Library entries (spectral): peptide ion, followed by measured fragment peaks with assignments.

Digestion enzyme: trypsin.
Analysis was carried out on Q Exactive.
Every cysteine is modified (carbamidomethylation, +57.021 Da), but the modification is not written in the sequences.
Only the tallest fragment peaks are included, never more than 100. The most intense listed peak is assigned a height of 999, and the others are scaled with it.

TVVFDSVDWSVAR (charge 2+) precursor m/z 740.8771
<pre>
173.129:999 "a2",
201.124:797 "b2",
1181.557:578 "y10",
618.336:514 "y5",
919.463:394 "y8",
1034.495:389 "y9",
1280.627:334 "y11",
120.081:232 "immonium F",
733.364:171 "y6",
175.119:144 "y1",
219.149:142 "internal VF-CO",
300.192:102 "b3",
832.434:82 "y7",
101.069:79,
432.257:78 "y4",
874.377:61,
459.257:57,
255.207:54,
129.103:49,
285.132:46,
246.156:46 "y2",
263.102:45 "internal FD",
362.171:44 "internal VFD",
546.288:42,
1282.622:38,
247.144:37 "internal VF",
822.397:36,
317.176:35,
332.123:34 "internal FDS-H2O",
229.130:33 "y2-NH3",
299.063:33,
384.204:33,
1016.466:32,
226.119:30,
350.135:29 "internal FDS",
102.056:28,
431.197:28,
345.223:26 "y3",
187.108:24 "internal SV",
255.171:24,
417.161:23 "internal DSVD",
973.442:21,
745.336:21,
675.332:21,
158.093:20 "y1-NH3",
159.114:19 "internal SV-CO",
284.124:18 "internal DSV-H2O",
203.067:18 "internal DS",
359.030:18,
171.149:18 "internal VV-CO",
155.119:17,
235.108:17 "internal FD-CO",
302.135:16 "internal DSV",
371.135:16,
328.198:16 "y3-NH3",
901.456:15 "y8-H2O",
187.071:15,
136.076:15,
245.077:15,
115.087:15,
601.313:15 "y5-NH3",
415.230:15 "y4-NH3",
313.151:14,
112.087:14 "immonium R-NH3",
449.200:13 "internal VFDS",
355.175:13,
1262.609:13 "y11-H2O",
716.338:13 "y6-NH3",
1164.535:12 "y10-NH3",
1163.545:12 "y10-H2O",
130.066:12,
199.145:12 "internal VV",
167.055:12,
403.197:12,
116.071:11,
274.119:11 "internal WS",
147.113:11,
282.181:11 "b3-H2O",
1159.511:11,
143.118:10,
199.181:10,
110.072:10
</pre>
Match probability: 99%

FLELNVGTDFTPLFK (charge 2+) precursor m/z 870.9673
<pre>
120.081:999 "immonium F",
233.166:962 "a2",
504.319:810 "y4",
261.161:498 "b2",
294.181:367 "y2",
390.204:344 "b3",
1025.532:219 "y9",
211.145:213 "internal PL",
183.149:182 "internal PL-CO",
129.103:161 "y1-H2O",
136.076:147,
147.113:144 "y1",
228.135:139 "internal LN",
243.134:130 "internal LE",
358.214:122 "internal PLF",
215.139:115 "internal LE-CO",
339.167:93 "internal ELN-H2O",
186.124:86 "internal NV-CO",
442.578:58,
225.124:56 "internal LE-H2O",
217.098:56,
1452.654:56,
197.129:49,
203.103:48,
175.119:47,
276.173:46 "y2-H2O",
1027.524:45,
201.124:41,
752.431:40 "y6",
130.086:37 "y1-NH3",
235.107:36,
407.268:35 "y3",
214.118:34 "internal NV",
620.792:33,
103.055:32,
260.107:31,
423.076:30,
357.179:29 "internal ELN",
274.105:27 "internal GTD",
185.093:26,
110.072:24,
200.140:23 "internal LN-CO",
111.014:23,
110.639:22
</pre>
Match probability: 99%